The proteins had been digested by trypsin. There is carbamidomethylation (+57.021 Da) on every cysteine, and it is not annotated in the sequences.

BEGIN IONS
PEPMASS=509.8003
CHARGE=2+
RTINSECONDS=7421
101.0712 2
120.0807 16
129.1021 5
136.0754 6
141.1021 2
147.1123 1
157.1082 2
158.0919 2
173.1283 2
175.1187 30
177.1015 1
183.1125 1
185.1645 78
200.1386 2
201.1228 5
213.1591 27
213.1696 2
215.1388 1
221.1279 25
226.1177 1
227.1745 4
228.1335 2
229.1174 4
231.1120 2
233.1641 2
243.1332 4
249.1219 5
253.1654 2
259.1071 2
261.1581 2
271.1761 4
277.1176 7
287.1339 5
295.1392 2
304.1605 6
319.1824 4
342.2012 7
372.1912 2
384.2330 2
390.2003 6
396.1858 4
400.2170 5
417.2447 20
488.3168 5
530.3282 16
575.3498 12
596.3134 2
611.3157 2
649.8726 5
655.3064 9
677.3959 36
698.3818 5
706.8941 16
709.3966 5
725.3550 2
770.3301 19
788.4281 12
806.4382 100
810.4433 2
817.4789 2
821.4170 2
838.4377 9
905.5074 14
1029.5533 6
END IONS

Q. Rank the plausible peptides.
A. LVEFILER
ID confidence: very strong, 99%

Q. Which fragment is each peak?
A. 806.4382 (y(6)), 185.1645 (a(2)), 677.3959 (y(5)), 175.1187 (y(1)), 213.1591 (b(2)), 417.2447 (y(3)), 530.3282 (y(4)), 120.0807 (immonium F), 905.5074 (y(7)), 788.4281 (y(6)-H2O), 277.1176 (int(EF)), 342.2012 (b(3)), 390.2003 (int(EFI)), 304.1605 (y(2)), 249.1219 (int(EF-CO)), 201.1228 (int(VE-CO)), 400.2170 (y(3)-NH3), 287.1339 (y(2)-NH3), 227.1745 (int(IL)), 243.1332 (int(LE)), 229.1174 (int(VE)), 372.1912 (int(EFI-H2O)), 261.1581 (int(FI)), 158.0919 (y(1)-NH3), 233.1641 (int(FI-CO)), 259.1071 (int(EF-H2O)), 157.1082 (y(1)-H2O), 215.1388 (int(LE-CO))
Likely also present: INIRPDEISSIIR, charge 3, m/z 509.29; its peaks: 228.1335 (b(2)), 488.3168 (y(4)), 575.3498 (y(5)), 709.3966 (b(6)), 817.4789 (y(7)), 838.4377 (b(7)), 1029.5533 (y(9))